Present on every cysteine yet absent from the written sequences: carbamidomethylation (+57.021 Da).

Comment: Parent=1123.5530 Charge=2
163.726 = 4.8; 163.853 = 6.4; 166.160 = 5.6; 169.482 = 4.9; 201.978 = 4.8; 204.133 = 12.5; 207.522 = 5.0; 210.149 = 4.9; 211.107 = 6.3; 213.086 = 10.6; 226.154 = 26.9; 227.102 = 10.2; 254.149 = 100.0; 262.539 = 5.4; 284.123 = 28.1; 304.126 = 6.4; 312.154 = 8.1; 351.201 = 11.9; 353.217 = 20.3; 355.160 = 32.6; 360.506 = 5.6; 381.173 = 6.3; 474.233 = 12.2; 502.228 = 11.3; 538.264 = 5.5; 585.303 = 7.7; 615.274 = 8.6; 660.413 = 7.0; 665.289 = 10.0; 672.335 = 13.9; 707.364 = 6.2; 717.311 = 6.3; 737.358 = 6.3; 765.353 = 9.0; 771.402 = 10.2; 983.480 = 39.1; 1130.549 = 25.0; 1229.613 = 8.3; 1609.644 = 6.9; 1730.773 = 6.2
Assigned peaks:
204.13  y2 +GK
351.20  y3 +F
585.30  y5 +SF
672.34  y6 +S
771.40  y7 +V
983.48  y9 +PD
1130.55  y10 +F
1229.61  y11 +V
254.15  b2 +[+26.0157]-IN
353.22  b3 +V
707.36  b7
226.15  a2
213.09  PD internal
227.10  PE internal
284.12  PEG internal
312.15  PDV internal
355.16  PEGA internal
502.23  PEGAF internal
665.29  PEGAFY internal
Best hit: [+26.0157]-INVPEGAFYVFPDVSSFFGK (fairly high, 90%)
PTMs: an acetaldehyde adduct on the N-terminus
Mass error: -8.1 ppm
Intensity explained: 75%
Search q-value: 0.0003
Source protein: Aminotransferase (Fjoh_1747, A5FJ40)
Residues: 316-335
Precursor neutral mass: 2245.091 Da
Order taken from the database: I1-N2, P4-A7, F8-Y9, P12-D13, S16-F17, G19-K20

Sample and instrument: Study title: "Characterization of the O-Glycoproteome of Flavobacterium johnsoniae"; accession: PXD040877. The sample is from Flavobacterium johnsoniae UW101. Experimental condition: strain: UW101; material: soluble fraction; extract: SDS-PAGE gel bands, trypsin digest. The enzyme used for digestion was trypsin. The peptides were measured on Orbitrap Fusion Lumos.